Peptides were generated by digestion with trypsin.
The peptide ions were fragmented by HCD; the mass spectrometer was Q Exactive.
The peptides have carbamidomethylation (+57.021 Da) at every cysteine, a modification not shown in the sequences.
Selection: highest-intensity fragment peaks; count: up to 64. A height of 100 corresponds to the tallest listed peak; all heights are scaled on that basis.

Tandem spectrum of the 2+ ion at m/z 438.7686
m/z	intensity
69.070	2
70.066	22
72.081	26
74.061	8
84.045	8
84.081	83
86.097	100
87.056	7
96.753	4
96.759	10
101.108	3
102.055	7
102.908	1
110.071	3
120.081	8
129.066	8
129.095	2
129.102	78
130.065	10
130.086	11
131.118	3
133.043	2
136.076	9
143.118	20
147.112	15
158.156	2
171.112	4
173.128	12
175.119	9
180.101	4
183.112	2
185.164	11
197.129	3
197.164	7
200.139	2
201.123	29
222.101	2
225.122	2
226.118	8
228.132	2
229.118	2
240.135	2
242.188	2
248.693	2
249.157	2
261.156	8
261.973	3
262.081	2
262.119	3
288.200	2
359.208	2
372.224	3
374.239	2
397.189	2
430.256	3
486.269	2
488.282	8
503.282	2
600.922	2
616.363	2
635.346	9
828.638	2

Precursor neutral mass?
875.523 Da = 2 × (m/z − 1.00728).

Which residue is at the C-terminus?
Lysine (K).

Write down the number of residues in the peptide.
Peptide length = 7 residues.

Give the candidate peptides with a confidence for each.
KLFNLNK
Conf.: very high

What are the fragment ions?
84.08	immonium K-NH3
86.10	immonium L/I
87.06	immonium N
101.11	a1
120.08	immonium F
129.10	y1-H2O
130.09	y1-NH3
147.11	y1
242.19	b2
261.16	y2
372.22	b3-NH3
374.24	y3
430.26	prec-NH3^2
486.27	b4-NH3
488.28	y4
635.35	y5

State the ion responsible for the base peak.
The signal at m/z 86.097 is annotated immonium L/I: the immonium ion of leucine or isoleucine.

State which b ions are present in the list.
b2.